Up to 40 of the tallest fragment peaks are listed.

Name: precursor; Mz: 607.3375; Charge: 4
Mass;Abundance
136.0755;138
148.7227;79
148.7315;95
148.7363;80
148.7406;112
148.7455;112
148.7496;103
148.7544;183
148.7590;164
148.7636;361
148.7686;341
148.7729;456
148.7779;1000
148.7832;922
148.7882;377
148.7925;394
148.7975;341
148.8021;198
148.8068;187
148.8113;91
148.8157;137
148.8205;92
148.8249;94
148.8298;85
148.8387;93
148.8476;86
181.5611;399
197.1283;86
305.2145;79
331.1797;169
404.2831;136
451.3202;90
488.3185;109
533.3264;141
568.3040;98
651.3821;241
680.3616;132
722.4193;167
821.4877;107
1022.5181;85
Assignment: (+304.21)-VEM(+15.99)LDNLLDIEVAYSLLR
Reliability: 90%
Mods: a TMTpro tag on the N-terminus and oxidation on M3; Precursor error: +4.5 ppm; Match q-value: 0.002; Observed mass: 2425.321 Da; Stretches of unproven order: L4-N6, L7-E11, S15-R18
Assigned peaks: {"y5": 651.3821, "y6": 722.4193, "b2": 533.3264, "immonium Y": 136.0755, "b1": 404.2831, "b3": 680.3616, "y4": 488.3185, "y7": 821.4877, "b6": 1022.5181, "cleaved tag": 305.2145}

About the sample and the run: The origin of the sample is Homo sapiens. Experimental condition: strain: HEK293T; material: cell lysate; extract: DBIA-labelled cysteine peptides, streptavidin enrichment. The digesting enzyme was trypsin. Fragmentation: HCD; instrument: Orbitrap Eclipse.